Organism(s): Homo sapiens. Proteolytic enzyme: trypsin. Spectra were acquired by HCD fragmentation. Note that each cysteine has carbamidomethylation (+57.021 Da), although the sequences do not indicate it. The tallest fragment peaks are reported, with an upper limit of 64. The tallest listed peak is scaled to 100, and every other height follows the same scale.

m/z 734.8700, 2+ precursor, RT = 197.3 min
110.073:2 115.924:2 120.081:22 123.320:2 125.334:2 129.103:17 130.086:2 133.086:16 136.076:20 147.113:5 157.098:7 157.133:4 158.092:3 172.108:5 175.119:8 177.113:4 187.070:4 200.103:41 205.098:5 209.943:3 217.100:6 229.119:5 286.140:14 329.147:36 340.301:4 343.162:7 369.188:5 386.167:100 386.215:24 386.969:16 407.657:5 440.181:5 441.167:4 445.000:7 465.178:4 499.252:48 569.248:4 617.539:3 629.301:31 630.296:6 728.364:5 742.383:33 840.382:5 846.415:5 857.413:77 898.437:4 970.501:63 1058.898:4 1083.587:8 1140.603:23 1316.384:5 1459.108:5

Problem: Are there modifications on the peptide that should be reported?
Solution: Yes, the peptide carries carbamylation on the N-terminus.

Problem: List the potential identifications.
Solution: (+43.01)-GVEGLIDIENPNR
Match probability: 0.90
Other contenders: none close

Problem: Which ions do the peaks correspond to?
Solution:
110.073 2 ?
115.924 2 ?
120.081 22 ?
123.320 2 ?
125.334 2 ?
129.103 17 ?
130.086 2 ?
133.086 16 ?
136.076 20 ?
147.113 5 ?
157.098 7 ?
157.133 4 ?
158.092 3 y1-NH3
172.108 5 a2
175.119 8 y1
177.113 4 ?
187.070 4 internal-EG
200.103 41 b2
205.098 5 ?
209.943 3 ?
217.100 6 ?
229.119 5 internal-VE
286.140 14 internal-VEG
329.147 36 b3
340.301 4 ?
343.162 7 ?
369.188 5 y3-NH3
386.167 100 b4
386.215 24 y3
386.969 16 ?
407.657 5 ?
440.181 5 ?
441.167 4 ?
445.000 7 ?
465.178 4 ?
499.252 48 b5
569.248 4 ?
617.539 3 ?
629.301 31 y5
630.296 6 ?
728.364 5 ?
742.383 33 y6
840.382 5 y7-NH3
846.415 5 ?
857.413 77 y7
898.437 4 ?
970.501 63 y8
1058.898 4 ?
1083.587 8 y9
1140.603 23 y10
1316.384 5 ?
1459.108 5 ?

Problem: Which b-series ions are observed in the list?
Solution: b2, b3, b4 and b5.